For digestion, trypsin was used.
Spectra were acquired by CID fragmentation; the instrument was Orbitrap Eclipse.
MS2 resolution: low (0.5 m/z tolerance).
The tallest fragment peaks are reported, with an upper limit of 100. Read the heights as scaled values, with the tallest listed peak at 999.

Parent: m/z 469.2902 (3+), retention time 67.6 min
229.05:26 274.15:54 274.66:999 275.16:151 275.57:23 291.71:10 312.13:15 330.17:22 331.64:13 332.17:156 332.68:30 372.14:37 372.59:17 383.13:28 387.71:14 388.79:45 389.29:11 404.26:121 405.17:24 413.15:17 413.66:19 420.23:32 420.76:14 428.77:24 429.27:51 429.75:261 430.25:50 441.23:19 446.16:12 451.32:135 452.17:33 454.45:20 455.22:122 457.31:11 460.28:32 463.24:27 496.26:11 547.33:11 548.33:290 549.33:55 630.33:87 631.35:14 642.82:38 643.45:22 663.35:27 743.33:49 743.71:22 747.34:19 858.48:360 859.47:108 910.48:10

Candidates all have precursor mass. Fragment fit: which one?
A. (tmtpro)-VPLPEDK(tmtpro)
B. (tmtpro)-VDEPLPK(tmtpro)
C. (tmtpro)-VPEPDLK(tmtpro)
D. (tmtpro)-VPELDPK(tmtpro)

D, namely (tmtpro)-VPELDPK(tmtpro). Matched fragment ions of the b and y series: 2 for A, 6 for B, 4 for C and 10 for D.

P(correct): 0.99
Matched peaks: y2++ (274.66); b5 (858.48); y2 (548.33); b5++ (429.75); y3++ (332.17); y1 (451.32); b1 (404.26); b5 isotope (859.47); b3 (630.33); y2 isotope (549.33); b4 (743.33); y4++ (388.79); b4++ (372.14); y1 isotope (452.17); y3 (663.35); b1 isotope (405.17); b3 isotope (631.35)